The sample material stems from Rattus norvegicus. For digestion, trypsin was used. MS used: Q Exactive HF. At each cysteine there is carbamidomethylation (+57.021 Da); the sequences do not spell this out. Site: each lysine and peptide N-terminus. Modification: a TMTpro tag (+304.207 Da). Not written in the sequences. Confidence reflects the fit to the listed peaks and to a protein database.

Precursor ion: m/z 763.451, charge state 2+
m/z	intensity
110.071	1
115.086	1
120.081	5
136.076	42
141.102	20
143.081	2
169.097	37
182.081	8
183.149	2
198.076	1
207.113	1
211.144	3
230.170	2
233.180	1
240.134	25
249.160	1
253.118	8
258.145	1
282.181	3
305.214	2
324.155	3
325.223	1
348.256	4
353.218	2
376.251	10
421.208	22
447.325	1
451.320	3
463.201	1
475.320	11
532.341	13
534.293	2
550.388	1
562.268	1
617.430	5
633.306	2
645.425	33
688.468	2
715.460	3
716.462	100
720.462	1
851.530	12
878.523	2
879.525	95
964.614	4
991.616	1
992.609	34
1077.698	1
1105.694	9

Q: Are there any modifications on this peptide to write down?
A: No modifications to list.

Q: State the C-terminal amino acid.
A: Tyrosine, Y.

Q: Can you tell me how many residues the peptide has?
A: Residue count: 12.

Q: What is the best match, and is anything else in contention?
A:
#1 AVGLAYILPAAY (confident)

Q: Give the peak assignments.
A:
y1: 182.081
y2: 253.118
y3: 324.155
y4: 421.208
y5: 534.293
b1: 376.251
b2: 475.320
b3: 532.341
b4: 645.425
b5: 716.462
b6: 879.525
b7: 992.609
b8: 1105.694
a1: 348.256
a2: 447.325
a4: 617.430
a5: 688.468
a6: 851.530
a7: 964.614
a8: 1077.698
AA-CO internal: 115.086
PA-CO internal: 141.102
AA internal: 143.081
PA internal: 169.097
LP-CO internal: 183.149
LP internal: 211.144
PAA internal: 240.134
LPA internal: 282.181
LPAA internal: 353.218
imm Y: 136.076
cleaved tag: 305.214

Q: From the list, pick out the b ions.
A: b1, b2, b3, b4, b5, b6, b7 and b8.

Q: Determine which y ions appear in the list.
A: y1, y2, y3, y4 and y5.

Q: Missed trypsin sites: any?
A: None present.

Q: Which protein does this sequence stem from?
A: COX15 homolog, cytochrome c oxidase assembly protein (Yeast), isoform CRA_a (Cox15, A6JHD6), residues 162 to 173.